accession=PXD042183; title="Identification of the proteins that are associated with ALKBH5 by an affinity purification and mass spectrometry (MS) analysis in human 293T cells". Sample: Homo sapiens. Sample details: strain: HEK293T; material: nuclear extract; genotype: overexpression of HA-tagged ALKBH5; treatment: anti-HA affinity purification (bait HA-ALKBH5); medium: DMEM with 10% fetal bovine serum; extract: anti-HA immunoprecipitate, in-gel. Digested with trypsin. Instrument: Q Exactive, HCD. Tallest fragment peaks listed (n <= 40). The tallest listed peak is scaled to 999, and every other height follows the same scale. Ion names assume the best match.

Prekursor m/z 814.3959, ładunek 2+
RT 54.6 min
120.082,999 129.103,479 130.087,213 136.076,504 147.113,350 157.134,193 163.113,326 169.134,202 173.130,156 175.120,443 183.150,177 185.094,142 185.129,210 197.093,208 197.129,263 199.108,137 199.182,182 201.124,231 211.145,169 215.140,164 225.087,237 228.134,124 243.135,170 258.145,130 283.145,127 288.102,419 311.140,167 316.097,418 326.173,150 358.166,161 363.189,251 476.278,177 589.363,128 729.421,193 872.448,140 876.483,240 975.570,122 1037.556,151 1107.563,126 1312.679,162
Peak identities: y1 +K (147.113), y3 +SE (363.189), y4 +L (476.278), y5 +L (589.363), y9 (1037.556), y11 +FQ (1312.679), b2 +(+26.02)-C(+57.02)E (316.097), y1-18 (129.103), y1-17 (130.087), y2-18 (258.145), a2 (288.102), internal-LS-28 (173.130), internal-LS (201.124), Imm-F (120.082), Imm-Y (136.076)
Possible peptides:
1. (+26.02)-C(+57.02)EFQDAYVLLSEK [0.75]
2. another sequence or form [0.25]